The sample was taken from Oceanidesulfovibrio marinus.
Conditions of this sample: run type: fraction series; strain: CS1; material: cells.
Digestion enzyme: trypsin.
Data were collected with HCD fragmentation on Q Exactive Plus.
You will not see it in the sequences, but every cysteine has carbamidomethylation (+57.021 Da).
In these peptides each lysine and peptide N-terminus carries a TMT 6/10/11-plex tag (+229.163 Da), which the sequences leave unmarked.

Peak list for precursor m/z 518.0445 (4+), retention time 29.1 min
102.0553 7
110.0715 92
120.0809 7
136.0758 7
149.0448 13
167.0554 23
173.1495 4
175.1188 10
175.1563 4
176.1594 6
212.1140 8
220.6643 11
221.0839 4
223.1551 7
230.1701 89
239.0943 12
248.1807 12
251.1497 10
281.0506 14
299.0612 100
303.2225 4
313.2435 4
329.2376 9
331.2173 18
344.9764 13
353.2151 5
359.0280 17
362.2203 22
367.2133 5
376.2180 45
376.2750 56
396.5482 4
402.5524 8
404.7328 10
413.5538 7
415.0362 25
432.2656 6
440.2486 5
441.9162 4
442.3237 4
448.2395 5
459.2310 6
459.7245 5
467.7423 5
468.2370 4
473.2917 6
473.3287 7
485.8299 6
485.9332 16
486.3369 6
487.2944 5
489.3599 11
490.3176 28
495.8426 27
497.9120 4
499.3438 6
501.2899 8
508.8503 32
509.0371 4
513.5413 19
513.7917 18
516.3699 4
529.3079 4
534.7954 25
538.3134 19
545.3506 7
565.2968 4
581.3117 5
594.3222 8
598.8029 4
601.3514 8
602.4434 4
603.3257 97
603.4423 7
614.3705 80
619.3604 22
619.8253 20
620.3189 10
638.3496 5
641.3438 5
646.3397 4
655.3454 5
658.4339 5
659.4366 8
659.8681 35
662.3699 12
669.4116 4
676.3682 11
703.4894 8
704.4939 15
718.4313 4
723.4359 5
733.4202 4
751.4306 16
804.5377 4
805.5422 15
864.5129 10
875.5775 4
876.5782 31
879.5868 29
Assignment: unassigned